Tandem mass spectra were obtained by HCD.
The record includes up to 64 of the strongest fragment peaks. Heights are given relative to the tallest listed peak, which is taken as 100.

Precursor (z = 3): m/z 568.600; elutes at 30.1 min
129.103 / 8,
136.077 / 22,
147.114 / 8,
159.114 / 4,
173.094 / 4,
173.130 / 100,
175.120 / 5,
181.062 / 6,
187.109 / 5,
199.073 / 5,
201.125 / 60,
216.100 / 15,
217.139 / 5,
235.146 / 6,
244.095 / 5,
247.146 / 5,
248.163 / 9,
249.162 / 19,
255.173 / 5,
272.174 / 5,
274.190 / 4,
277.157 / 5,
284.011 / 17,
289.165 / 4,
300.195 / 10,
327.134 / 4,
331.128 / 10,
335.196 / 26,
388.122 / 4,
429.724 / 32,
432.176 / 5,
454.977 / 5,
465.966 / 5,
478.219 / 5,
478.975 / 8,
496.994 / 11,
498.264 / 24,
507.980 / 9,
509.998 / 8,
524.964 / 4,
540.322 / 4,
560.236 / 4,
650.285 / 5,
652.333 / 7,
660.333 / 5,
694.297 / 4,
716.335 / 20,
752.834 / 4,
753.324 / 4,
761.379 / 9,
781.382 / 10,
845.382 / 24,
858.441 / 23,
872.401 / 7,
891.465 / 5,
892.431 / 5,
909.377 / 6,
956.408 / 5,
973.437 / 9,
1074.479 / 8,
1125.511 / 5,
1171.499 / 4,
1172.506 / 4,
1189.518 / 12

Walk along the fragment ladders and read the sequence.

The precursor sits at m/z 568.600 with charge 3+, so the neutral mass is 1702.778 Da.

y series, read from the C-terminus, starting from water plus a proton (19.018):
y1 147.114: +128.096 = K
y2 248.163: +101.049 = T
y3 335.196: +87.033 = S
y4 498.264: +163.068 = Y
y6 716.335: +218.071 = a mass that would fit A + M(+15.99), or M + S
y7 845.382: +129.047 = E
y8 973.437: +128.055 = Q
y9 1074.479: +101.042 = T
y10 1189.518: +115.039 = D
Step from the last y ion to MH+: 514.27 = an unassigned stretch

Series: b; read from: N-terminus; start: a proton (1.007):
b2 201.125: +200.118 = a mass that would fit L/I + S, or T + V
b3 300.195: +99.070 = V

Between the cleavages of b 300.195 and y 1189.518, by the precursor mass: 215.08 = a mass that would fit N + T, or Q + S

That gives {200.118}V{215.08}DTQE{218.071}YSTK; these steps do not settle the rest.

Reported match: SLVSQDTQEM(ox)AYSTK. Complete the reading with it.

200.118: SL, 200.116 by calculation
215.08: SQ, 215.091 by calculation
218.071: M(ox)A, 218.073 by calculation
Calculated mass 1702.772 Da; observed 1702.778 Da.

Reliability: high, 99%
Labelled peaks: y1 at 147.114 | y2 at 248.163 | y3 at 335.196 | y4 at 498.264 | y6 at 716.335 | y7 at 845.382 | y8 at 973.437 | y9 at 1074.479 | y10 at 1189.518 | b2 at 201.125 | b3 at 300.195 | y1-H2O at 129.103 | y6-CH4SO at 652.333 | y7-CH4SO at 781.382 | y8-NH3 at 956.408 | y8-H2O^2 at 478.219 | y10-CH4SO at 1125.511 | y10-H2O at 1171.499 | y11-H2O^2 at 650.285 | y12-NH3^2 at 694.297 | a2 at 173.130 | int(VS-CO) at 159.114 | int(VS) at 187.109 | int(SQ) at 216.100 | int(QD) at 244.095 | int(SQD) at 331.128 | int(SQDT) at 432.176 | imm(Y) at 136.077 | y10-H2O 13C at 1172.506